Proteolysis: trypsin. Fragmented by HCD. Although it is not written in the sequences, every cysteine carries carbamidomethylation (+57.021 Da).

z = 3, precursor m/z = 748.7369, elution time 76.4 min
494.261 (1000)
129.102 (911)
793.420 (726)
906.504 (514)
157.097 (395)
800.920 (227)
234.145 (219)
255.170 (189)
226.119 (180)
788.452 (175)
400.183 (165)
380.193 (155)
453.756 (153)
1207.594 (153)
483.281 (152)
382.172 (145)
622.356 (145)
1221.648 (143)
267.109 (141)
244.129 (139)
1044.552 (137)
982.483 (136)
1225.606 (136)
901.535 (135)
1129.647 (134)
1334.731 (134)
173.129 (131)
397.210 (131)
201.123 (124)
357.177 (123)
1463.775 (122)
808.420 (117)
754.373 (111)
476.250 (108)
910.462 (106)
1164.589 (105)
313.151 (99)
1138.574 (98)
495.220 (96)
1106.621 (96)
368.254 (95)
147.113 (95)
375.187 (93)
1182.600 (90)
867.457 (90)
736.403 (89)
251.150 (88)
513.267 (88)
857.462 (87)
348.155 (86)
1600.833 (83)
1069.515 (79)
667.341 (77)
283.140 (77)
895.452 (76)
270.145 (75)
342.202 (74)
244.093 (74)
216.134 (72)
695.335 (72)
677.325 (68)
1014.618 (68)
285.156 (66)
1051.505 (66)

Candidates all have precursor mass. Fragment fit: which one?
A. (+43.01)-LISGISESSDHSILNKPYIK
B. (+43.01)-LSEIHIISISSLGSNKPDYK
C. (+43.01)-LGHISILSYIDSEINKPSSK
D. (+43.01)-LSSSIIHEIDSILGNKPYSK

Which one? D, (+43.01)-LSSSIIHEIDSILGNKPYSK. Matched fragment ions of the b and y series: 3 for A, 5 for B, 4 for C and 22 for D.

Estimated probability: 99%
Matched peaks: 147.11 [y1], 234.15 [y2], 397.21 [y3], 494.26 [y4], 622.36 [y5], 736.40 [y6], 793.42 [y7], 906.50 [y8], 453.76 [y8++], 1106.62 [y10], 1221.65 [y11], 1334.73 [y12], 1463.78 [y13], 1600.83 [y14], 800.92 [y14++], 857.46 [y15++], 1044.55 [y19++], 157.10 [b1], 244.13 [b2], 910.46 [b8], 1138.57 [b10], 1225.61 [b11], 476.25 [y4-H2O], 226.12 [b2-H2O], 313.15 [b3-H2O], 400.18 [b4-H2O], 513.27 [b5-H2O], 1207.59 [b11-H2O], 867.46 [b16-NH3++], 129.10 [a1], 216.13 [a2], 173.13 [int(SI-CO)], 201.12 [int(SI)], 251.15 [int(IH)], 267.11 [int(HE)], 285.16 [int(LGN)], 348.16 [int(PYS)], 375.19 [int(SSSI)], 380.19 [int(IHE)], 495.22 [int(HEID)]